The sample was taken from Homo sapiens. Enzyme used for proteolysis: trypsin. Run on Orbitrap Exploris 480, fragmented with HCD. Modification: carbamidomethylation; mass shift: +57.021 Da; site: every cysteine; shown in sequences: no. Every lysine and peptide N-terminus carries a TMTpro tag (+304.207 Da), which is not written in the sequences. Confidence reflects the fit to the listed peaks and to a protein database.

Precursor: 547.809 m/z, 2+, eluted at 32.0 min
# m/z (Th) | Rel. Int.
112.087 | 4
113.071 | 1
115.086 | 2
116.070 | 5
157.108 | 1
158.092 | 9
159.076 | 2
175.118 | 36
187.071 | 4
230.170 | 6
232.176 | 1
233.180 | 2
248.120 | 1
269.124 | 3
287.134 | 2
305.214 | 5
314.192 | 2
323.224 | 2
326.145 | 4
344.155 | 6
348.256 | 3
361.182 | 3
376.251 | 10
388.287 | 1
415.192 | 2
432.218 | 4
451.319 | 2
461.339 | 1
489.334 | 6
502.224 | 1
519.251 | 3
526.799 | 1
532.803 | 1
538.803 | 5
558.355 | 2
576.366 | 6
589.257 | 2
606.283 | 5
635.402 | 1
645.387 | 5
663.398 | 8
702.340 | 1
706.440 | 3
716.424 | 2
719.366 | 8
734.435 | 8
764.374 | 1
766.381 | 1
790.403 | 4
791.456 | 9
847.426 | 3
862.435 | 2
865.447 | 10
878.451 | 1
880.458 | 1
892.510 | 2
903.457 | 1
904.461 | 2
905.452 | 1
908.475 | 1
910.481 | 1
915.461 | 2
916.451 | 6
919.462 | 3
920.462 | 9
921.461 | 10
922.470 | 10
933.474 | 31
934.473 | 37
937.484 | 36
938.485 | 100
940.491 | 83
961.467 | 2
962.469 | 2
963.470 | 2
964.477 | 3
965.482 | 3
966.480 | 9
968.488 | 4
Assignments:
- y1+, 175.118
- y3+, 361.182
- y4+, 432.218
- y5+, 519.251
- y6+, 606.283
- y7+, 719.366
- b1+, 376.251
- b2+, 489.334
- b3+, 576.366
- b4+, 663.398
- b5+, 734.435
- b6+, 791.456
- y1-H2O+, 157.108
- y1-NH3+, 158.092
- y2-NH3+, 287.134
- y3-NH3+, 344.155
- y4-NH3+, 415.192
- y5-NH3+, 502.224
- y6-NH3+, 589.257
- y7-NH3+, 702.340
- b3-H2O+, 558.355
- b4-H2O+, 645.387
- b5-H2O+, 716.424
- a1+, 348.256
- a2+, 461.339
- a4+, 635.402
- a5+, 706.440
- precursor-H2O++, 538.803
- Imm-R-NH3, 112.087
- intact tag, 305.214
Best hit: ALSSAGER
Probability correct: 0.99
Elemental formula: C39[13C]7H80N12[15N]2O16 | Calculated monoisotopic mass: 1093.6052 Da | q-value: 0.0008 | Protein: Laminin subunit beta-2 (LAMB2, P55268) | Order not shown by the fragments: none